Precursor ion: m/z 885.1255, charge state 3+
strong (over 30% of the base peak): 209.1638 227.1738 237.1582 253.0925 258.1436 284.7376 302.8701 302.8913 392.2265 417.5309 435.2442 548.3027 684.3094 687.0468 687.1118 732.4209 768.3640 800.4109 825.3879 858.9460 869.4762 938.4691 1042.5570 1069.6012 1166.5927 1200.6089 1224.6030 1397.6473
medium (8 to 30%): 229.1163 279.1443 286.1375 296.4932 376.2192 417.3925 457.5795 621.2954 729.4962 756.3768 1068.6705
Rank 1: [Acetyl]-VIHDNFGIVEGLM[Oxidation]TTVHAITATQK 40%
Peak annotations: 227.1738 a2, 229.1163 int. VE, 237.1582 b2-18, 253.0925 int. HD, 258.1436 y2-17, 286.1375 int. VEG, 376.2192 y3, 392.2265 b3, 435.2442 y8^2, 548.3027 y5, 621.2954 b5, 732.4209 y7, 768.3640 b6, 800.4109 y15-17^2, 825.3879 b7, 869.4762 y8, 938.4691 b8, 1069.6012 y10, 1166.5927 b10

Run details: Sampled organism(s): Mus musculus. Sample conditions: genotype: wild type; treatment: anti-MCCA antibody pull-down. The proteins were cleaved with trypsin. The mass spectrometer used was Q Exactive, with HCD as the fragmentation method.